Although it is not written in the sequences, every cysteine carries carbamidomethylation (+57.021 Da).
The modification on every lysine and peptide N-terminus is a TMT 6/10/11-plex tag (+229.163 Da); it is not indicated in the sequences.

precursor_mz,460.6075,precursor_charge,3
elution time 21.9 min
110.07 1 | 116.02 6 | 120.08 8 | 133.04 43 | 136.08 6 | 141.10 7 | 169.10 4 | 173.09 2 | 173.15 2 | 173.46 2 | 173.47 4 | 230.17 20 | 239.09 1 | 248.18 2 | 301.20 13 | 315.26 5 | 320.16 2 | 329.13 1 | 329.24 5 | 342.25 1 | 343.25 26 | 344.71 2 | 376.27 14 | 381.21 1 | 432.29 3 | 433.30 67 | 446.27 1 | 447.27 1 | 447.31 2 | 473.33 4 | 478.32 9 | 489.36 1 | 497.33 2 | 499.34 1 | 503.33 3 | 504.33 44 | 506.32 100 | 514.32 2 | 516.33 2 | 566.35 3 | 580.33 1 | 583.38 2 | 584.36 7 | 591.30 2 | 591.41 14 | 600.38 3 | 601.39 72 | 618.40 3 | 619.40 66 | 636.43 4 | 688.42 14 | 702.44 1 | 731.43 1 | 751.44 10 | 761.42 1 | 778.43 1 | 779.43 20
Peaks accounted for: 376.27 is y1, 433.30 is y2, 504.33 is y3, 601.39 is y4, 301.20 is y4^2, 761.42 is y5, 381.21 is y5^2, 343.25 is b1, 506.32 is b2, 619.40 is b3, 779.43 is b4, 583.38 is y4-H2O, 584.36 is y4-NH3, 315.26 is a1, 478.32 is a2, 591.41 is a3, 751.44 is a4, 141.10 is int PA-CO, 169.10 is int PA, 329.13 is int CPA, 133.04 is imm. C(cam), 136.08 is imm. Y, 230.17 is whole tag
Putative peptide: LYICPAGK
Reliability: very strong
Chemical formula: C58[13C]8H108N12[15N]2O15S
Calculated mass: 1378.8048 Da
Precursor mass error: -3.0 ppm
Backbone bonds with an ion: 7 of 7
Protein match: Methyltransferase-like protein (CTHT_0013910, G0S1K3)
Protein positions: 113-120
Taxon: Chaetomium thermophilum
Measured neutral mass: 1378.801 Da

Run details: Sample origin: Thermochaetoides thermophila. The sample: strain: CGMCC 3.17990; material: mycelium; medium: CCM medium; time: 3 days growth; temperature: 30, 50 and 55 °C mixed in one TMT set; fraction: 9. enzyme=trypsin. Fragment spectra were generated by HCD and measured on Q Exactive Plus.